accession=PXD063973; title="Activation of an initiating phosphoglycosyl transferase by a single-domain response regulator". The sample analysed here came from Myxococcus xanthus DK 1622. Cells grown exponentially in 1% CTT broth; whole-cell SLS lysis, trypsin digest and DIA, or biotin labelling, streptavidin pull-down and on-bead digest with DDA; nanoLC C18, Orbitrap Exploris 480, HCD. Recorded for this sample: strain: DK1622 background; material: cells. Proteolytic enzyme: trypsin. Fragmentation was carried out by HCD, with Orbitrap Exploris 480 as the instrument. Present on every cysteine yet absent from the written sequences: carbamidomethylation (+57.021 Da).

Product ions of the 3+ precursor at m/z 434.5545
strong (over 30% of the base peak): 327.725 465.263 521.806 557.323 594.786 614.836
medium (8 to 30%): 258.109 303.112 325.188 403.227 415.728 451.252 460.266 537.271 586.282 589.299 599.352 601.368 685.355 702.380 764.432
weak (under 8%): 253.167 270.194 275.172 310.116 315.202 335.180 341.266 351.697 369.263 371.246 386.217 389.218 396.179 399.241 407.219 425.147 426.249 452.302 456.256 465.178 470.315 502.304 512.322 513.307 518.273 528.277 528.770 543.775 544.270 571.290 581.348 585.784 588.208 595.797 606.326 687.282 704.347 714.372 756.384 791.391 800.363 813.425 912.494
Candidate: LDGDHYVLNGAK [high, 99%]
Mass error: +0.4 ppm
Intensity explained: 18%
Bonds covered: 8 of 11
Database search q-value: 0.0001
Protein match: Acyl-CoA dehydrogenase (MXAN_5921, Q1CZW5)
Position in protein: 159-170
Measured neutral mass: 1300.642 Da
Residues whose order the peaks leave open: G3-D4, G10-K12
Ion assignments:
m/z 275.172: y3
m/z 389.218: y4
m/z 451.252: y8++
m/z 502.304: y5
m/z 528.277: y10-H2O++
m/z 537.271: y10++
m/z 585.784: y11-H2O++
m/z 586.282: y11-NH3++
m/z 594.786: y11++
m/z 601.368: y6
m/z 764.432: y7
m/z 800.363: b7